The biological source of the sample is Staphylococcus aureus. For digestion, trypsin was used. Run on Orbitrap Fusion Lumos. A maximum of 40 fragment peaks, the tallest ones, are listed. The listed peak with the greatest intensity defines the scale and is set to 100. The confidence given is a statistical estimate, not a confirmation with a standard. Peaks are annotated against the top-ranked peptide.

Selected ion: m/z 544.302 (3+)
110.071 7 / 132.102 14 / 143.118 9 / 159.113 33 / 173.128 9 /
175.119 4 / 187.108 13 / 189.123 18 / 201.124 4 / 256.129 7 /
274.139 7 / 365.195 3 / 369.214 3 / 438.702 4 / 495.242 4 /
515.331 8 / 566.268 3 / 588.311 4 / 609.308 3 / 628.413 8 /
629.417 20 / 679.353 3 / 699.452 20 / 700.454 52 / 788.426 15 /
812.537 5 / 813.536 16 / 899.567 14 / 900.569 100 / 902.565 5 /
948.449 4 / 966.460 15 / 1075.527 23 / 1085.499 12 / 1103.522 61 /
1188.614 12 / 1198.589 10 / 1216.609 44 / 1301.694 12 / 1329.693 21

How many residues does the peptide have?
15 residues in total.

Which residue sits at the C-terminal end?
Leucine or isoleucine, i.e. L/I.

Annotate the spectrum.
110.071 immonium H, 132.102 y(1), 189.123 y(2), 365.195 b(3), 566.268 b(5), 679.353 b(6), 948.449 b(9)-H2O, 966.460 b(9), 1075.527 a(10), 1103.522 b(10), 1188.614 a(11), 1198.589 b(11)-H2O, 1216.609 b(11), 1301.694 a(12), 1329.693 b(12)

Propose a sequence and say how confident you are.
LNHSNIGTEHLLLGL
Confidence: 99%
Lower-ranked matches: none

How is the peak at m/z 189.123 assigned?
Peak m/z 189.123 -> y(2): the last 2 residues (GL), charge 1+.

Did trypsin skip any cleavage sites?
Missed sites: 0.

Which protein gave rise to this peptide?
ATP-dependent Clp protease ATP-binding subunit ClpC (clpC, Q99W78), residues 24 to 38.